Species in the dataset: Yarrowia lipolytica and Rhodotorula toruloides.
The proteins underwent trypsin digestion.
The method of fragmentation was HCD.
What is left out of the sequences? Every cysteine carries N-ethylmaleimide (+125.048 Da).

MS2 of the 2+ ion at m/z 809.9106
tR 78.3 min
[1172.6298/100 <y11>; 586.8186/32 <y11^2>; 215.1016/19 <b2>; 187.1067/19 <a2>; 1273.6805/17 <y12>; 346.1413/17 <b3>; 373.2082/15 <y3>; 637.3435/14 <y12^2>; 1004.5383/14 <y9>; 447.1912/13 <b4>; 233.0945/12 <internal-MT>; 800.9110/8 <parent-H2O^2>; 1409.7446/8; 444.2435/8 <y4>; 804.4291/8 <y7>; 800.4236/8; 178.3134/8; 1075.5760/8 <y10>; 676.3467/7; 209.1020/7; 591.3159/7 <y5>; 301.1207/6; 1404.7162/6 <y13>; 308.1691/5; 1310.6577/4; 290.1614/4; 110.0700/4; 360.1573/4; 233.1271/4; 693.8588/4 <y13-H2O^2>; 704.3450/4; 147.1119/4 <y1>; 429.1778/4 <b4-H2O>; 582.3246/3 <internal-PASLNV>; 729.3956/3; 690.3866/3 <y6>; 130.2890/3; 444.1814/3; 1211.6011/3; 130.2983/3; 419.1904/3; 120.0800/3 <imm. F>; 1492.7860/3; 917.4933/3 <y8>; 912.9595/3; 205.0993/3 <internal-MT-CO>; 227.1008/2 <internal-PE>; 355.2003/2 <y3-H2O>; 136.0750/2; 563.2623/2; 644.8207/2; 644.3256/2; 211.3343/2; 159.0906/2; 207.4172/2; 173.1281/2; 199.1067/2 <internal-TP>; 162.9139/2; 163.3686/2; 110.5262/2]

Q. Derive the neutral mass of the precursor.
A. 1617.807 Da; that is (m/z − 1.00728) times 2.

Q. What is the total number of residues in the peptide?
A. The peptide is 15 residues long.

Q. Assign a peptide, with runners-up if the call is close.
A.
1. DVMTPASLNVFAPEK (confidence 0.99)

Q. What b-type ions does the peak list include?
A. b2, b3 and b4.

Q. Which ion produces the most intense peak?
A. At m/z 1172.6298 the ion is y11, which denotes the last 11 residues (PASLNVFAPEK), charge 1+.